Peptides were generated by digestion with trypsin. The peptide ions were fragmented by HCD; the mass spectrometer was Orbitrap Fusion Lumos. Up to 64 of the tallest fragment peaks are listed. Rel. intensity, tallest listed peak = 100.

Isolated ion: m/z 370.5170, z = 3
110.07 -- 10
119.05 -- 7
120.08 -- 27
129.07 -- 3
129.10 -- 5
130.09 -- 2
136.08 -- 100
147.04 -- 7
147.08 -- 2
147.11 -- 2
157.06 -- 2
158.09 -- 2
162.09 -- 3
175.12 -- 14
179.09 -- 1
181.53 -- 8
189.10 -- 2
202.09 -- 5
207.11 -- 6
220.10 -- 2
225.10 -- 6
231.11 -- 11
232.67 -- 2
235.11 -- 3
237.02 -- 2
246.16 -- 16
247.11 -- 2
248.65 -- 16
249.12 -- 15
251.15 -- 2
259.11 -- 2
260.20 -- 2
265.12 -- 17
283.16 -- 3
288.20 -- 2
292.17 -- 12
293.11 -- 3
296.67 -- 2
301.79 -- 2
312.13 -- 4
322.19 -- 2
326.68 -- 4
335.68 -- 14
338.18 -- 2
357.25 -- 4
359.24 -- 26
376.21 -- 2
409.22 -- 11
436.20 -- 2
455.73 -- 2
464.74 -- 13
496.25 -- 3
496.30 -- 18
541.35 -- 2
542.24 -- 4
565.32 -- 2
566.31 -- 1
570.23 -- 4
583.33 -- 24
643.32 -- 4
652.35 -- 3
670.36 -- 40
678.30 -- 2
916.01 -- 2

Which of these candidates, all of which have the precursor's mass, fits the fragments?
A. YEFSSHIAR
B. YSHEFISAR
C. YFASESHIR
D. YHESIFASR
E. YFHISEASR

Choice A (YEFSSHIAR). Count the b and y ions that match: 11 for A, 3 for B, 2 for C, 2 for D and 1 for E.

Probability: 99%
Peak assignments: 175.12 (y1 +R) | 246.16 (y2 +A) | 359.24 (y3 +I) | 496.30 (y4 +H) | 248.65 (y4^2+) | 583.33 (y5 +S) | 292.17 (y5^2+) | 670.36 (y6 +S) | 335.68 (y6^2+) | 409.22 (y7^2+ +F) | 293.11 (b2 +YE) | 158.09 (y1-NH3) | 565.32 (y5-H2O) | 566.31 (y5-NH3) | 283.16 (y5-H2O^2+) | 652.35 (y6-H2O) | 326.68 (y6-H2O^2+) | 464.74 (y8-H2O^2+) | 265.12 (a2) | 207.11 (internal-FS-CO) | 225.10 (internal-SH) | 235.11 (internal-FS) | 251.15 (internal-HI) | 312.13 (internal-SSH) | 322.19 (internal-HIA) | 338.18 (internal-SHI) | 110.07 (immonium H) | 120.08 (immonium F) | 136.08 (immonium Y)